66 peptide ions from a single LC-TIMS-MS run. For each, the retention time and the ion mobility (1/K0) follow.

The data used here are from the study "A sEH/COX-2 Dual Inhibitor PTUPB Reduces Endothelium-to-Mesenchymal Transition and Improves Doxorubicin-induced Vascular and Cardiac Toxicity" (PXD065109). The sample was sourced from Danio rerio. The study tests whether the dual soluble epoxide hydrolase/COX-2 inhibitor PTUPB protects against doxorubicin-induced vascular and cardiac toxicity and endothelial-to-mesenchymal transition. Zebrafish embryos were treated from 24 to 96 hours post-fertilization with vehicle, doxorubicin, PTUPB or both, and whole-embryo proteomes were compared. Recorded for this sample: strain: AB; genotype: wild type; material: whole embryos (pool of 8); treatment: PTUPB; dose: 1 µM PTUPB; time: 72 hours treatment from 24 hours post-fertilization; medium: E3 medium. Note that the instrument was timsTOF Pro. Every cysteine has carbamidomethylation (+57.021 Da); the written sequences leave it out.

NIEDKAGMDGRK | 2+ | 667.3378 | 19.2 min | 0.918
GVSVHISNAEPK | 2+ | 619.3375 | 25.8 min | 0.887
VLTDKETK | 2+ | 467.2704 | 16.0 min | 0.809
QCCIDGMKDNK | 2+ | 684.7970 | 20.6 min | 0.931
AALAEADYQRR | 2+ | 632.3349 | 22.8 min | 0.925
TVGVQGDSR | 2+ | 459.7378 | 17.8 min | 0.787
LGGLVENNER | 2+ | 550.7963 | 25.6 min | 0.854
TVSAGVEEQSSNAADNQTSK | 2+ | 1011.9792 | 21.8 min | 1.083
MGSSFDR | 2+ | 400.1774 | 21.0 min | 0.723
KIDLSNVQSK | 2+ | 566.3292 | 25.0 min | 0.871
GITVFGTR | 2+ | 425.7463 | 34.1 min | 0.763
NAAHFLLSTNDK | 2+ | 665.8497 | 32.1 min | 0.930
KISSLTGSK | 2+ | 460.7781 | 19.3 min | 0.778
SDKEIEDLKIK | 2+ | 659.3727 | 27.9 min | 0.939
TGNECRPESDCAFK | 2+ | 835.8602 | 21.9 min | 1.002
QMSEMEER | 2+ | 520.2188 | 20.4 min | 0.817
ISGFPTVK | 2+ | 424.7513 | 33.2 min | 0.745
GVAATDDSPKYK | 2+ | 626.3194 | 20.3 min | 0.938
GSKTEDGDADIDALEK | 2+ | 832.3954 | 27.7 min | 1.025
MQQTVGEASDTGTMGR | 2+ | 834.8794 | 24.7 min | 1.011
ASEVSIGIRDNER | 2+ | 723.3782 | 27.3 min | 1.002
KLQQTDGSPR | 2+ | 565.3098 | 16.2 min | 0.849
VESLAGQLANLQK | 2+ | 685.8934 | 58.8 min | 0.957
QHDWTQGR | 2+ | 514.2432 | 19.0 min | 0.800
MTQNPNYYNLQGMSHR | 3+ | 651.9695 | 60.1 min | 0.870
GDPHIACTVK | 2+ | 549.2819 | 21.8 min | 0.839
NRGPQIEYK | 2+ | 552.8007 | 22.4 min | 0.855
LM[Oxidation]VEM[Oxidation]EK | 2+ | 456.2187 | 20.6 min | 0.757
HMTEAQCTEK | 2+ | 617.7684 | 15.5 min | 0.874
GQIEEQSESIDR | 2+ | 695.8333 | 23.7 min | 0.941
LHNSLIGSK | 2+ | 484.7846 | 23.4 min | 0.807
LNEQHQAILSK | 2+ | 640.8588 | 23.3 min | 0.929
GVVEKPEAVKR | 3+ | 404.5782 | 19.9 min | 0.749
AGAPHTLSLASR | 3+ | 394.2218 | 26.9 min | 0.687
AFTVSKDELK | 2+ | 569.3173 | 28.1 min | 0.892
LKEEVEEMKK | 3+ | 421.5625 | 20.8 min | 0.706
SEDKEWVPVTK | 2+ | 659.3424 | 28.6 min | 0.903
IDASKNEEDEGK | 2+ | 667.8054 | 16.4 min | 0.917
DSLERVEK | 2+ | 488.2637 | 20.0 min | 0.830
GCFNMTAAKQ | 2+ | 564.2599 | 26.1 min | 0.844
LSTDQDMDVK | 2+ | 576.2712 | 24.6 min | 0.844
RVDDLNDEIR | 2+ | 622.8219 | 26.3 min | 0.905
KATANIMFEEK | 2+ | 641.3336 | 29.0 min | 0.919
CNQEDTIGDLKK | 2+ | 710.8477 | 24.3 min | 0.955
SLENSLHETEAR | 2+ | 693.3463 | 24.9 min | 0.998
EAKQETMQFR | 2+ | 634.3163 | 23.5 min | 0.904
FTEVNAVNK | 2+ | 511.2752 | 24.3 min | 0.797
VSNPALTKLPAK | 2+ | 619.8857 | 28.7 min | 0.907
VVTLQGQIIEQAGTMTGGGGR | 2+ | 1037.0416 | 58.3 min | 1.162
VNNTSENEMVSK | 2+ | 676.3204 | 20.6 min | 0.905
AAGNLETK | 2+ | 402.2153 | 15.3 min | 0.728
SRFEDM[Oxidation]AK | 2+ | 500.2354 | 17.6 min | 0.803
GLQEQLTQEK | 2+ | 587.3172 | 26.9 min | 0.879
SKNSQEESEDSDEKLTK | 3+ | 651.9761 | 18.1 min | 0.859
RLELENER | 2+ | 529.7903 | 62.6 min | 0.846
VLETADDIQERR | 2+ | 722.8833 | 25.1 min | 0.985
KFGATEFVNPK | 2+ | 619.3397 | 31.6 min | 0.914
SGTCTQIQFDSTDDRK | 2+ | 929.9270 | 26.7 min | 1.077
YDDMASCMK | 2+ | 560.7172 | 24.8 min | 0.854
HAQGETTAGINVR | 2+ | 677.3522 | 22.7 min | 0.940
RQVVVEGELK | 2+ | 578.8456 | 25.2 min | 0.882
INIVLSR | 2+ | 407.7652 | 34.4 min | 0.747
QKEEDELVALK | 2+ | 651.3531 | 30.2 min | 0.912
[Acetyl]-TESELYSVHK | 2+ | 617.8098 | 29.9 min | 0.894
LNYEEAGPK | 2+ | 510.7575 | 23.7 min | 0.788
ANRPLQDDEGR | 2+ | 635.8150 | 18.4 min | 0.887